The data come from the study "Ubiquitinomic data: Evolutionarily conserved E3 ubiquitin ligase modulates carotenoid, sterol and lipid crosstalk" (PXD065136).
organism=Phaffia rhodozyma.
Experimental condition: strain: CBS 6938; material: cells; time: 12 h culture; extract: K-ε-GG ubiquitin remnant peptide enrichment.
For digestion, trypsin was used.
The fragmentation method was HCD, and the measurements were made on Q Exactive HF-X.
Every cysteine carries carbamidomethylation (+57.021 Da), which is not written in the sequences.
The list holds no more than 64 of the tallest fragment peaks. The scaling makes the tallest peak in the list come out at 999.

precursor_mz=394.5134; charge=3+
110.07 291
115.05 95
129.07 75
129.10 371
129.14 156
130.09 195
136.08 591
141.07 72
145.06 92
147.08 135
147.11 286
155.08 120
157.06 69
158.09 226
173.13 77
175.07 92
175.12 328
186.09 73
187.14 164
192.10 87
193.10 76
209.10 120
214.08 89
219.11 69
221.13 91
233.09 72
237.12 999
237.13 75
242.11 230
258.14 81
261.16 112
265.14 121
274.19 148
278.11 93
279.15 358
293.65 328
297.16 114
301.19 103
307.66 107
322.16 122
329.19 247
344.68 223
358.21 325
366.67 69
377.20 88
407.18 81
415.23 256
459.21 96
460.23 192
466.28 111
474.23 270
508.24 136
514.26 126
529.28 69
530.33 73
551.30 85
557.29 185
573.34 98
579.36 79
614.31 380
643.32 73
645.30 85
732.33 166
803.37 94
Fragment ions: 110.07 (imm H) | 129.10 (y1-H2O) | 130.09 (y1-NH3) | 136.08 (imm Y) | 147.11 (y1) | 237.12 (a2) | 258.14 (y2-H2O) | 366.67 (y6^2) | 459.21 (y8^2) | 508.24 (y4) | 645.30 (y5) | 732.33 (y6) | 803.37 (y7)
Peptide: TYNASHTMEK
Confidence: high
Mods: none
Formula: C49H76N14O18S
Monoisotopic mass: 1180.5183 Da
Explained intensity: 32%
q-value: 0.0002
Precursor neutral mass: 1180.518 Da
Residues whose order the peaks leave open: T1-Y2, T7-E9